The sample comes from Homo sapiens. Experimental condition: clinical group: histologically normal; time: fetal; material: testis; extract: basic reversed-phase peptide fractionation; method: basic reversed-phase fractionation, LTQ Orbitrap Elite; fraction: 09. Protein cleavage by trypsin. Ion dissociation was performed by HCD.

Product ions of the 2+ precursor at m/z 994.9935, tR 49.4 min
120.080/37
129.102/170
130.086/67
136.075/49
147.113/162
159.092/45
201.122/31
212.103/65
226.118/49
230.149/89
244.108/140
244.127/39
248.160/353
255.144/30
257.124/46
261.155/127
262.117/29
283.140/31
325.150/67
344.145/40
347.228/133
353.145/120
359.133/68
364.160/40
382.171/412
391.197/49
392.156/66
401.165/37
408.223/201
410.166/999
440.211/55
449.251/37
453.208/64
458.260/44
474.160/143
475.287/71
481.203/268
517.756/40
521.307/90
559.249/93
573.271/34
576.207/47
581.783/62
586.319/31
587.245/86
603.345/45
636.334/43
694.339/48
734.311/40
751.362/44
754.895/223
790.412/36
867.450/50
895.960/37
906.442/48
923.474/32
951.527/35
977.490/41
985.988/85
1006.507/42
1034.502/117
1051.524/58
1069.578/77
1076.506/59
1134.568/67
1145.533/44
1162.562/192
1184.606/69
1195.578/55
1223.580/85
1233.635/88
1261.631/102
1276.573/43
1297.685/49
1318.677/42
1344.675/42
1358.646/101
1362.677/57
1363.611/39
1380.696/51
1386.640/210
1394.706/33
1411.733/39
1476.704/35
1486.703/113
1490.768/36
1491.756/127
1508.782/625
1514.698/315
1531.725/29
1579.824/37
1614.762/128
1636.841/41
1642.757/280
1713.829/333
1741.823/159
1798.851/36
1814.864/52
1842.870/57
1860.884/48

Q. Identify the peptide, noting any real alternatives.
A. [-17.0265]-QSGPGAPNLDRFYQQVTK
Assignment confidence: 0.99

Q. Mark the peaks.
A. 147.113 -> y(1) | 248.160 -> y(2) | 347.228 -> y(3) | 475.287 -> y(4) | 603.345 -> y(5) | 1069.578 -> y(8) | 1184.606 -> y(9) | 1297.685 -> y(10) | 1411.733 -> y(11) | 1508.782 -> y(12) | 754.895 -> y(12)^2 | 1579.824 -> y(13) | 790.412 -> y(13)^2 | 1636.841 -> y(14) | 867.450 -> y(15)^2 | 895.960 -> y(16)^2 | 353.145 -> b(4) | 410.166 -> b(5) | 481.203 -> b(6) | 1076.506 -> b(11) | 1223.580 -> b(12) | 1386.640 -> b(13) | 1514.698 -> b(14) | 1642.757 -> b(15) | 1741.823 -> b(16) | 1842.870 -> b(17) | 129.102 -> y(1)-H2O | 130.086 -> y(1)-NH3 | 230.149 -> y(2)-H2O | 458.260 -> y(4)-NH3 | 586.319 -> y(5)-NH3 | 1394.706 -> y(11)-NH3 | 1490.768 -> y(12)-H2O | 1491.756 -> y(12)-NH3 | 392.156 -> b(5)-H2O | 325.150 -> a(4) | 382.171 -> a(5) | 453.208 -> a(6) | 1195.578 -> a(12) | 1358.646 -> a(13) | 1486.703 -> a(14) | 1614.762 -> a(15) | 1713.829 -> a(16) | 985.988 -> parent-H2O^2 | 201.122 -> int. VT | 212.103 -> int. PN | 226.118 -> int. PGA | 257.124 -> int. QQ | 283.140 -> int. APN | 440.211 -> int. PNLD | 120.080 -> F immonium | 136.075 -> Y immonium

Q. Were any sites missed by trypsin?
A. It contains 1, located after R11.